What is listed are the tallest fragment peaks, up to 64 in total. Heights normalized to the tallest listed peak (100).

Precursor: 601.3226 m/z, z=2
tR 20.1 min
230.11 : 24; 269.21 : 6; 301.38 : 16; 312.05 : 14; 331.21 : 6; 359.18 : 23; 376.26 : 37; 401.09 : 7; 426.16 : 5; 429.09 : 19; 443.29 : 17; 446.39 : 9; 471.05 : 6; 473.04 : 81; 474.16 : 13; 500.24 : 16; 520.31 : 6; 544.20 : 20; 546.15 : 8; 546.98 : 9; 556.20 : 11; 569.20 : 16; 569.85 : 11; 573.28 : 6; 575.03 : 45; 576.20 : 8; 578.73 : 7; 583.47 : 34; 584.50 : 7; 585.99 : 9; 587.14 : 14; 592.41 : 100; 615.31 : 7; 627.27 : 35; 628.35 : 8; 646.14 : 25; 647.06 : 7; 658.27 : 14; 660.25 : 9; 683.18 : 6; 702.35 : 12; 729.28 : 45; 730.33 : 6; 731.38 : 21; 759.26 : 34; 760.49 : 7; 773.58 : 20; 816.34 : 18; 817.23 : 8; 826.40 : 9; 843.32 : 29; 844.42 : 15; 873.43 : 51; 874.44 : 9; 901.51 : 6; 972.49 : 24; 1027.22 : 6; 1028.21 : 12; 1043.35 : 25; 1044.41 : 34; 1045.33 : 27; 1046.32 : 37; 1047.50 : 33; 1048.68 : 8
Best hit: [TMT6plex]-ESEALGGPGR 0.99
Modifications: a TMT 6/10/11-plex tag on the N-terminus
Formula: C47[13C]4H85N14[15N]O18
Calculated monoisotopic mass: 1200.6302 Da
Matched intensity: 39%
Bonds covered: 7 of 9
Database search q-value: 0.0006
Source protein: DNA repair endonuclease XPF (Ercc4, Q9QZD4)
Species: Mus musculus
Neutral mass: 1200.631 Da
Peak identities: 312.05: y3-NH3, 331.21: a1, 359.18: b1, 426.16: y5-NH3, 443.29: y5, 446.39: b2, 556.20: y6, 575.03: b3, 576.20: b3 isotope, 592.41: parent-H2O++, 627.27: y7, 646.14: b4, 647.06: b4 isotope, 759.26: b5, 816.34: b6, 817.23: b6 isotope, 826.40: y9-NH3, 843.32: y9, 844.42: y9 isotope, 873.43: b7, 874.44: b7 isotope

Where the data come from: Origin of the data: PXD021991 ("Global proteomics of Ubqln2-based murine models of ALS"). The study covers Homo sapiens and Mus musculus. Recorded for this sample: material: hippocampus; tmt channels: Ubqln2 knockout and wild type littermates mixed; method: TMT10-plex SPS-MS3, Orbitrap Fusion; fraction: 5. The sample was digested using trypsin. Which fragmentation method? CID. The fragment scans are low resolution (about ±0.5 m/z).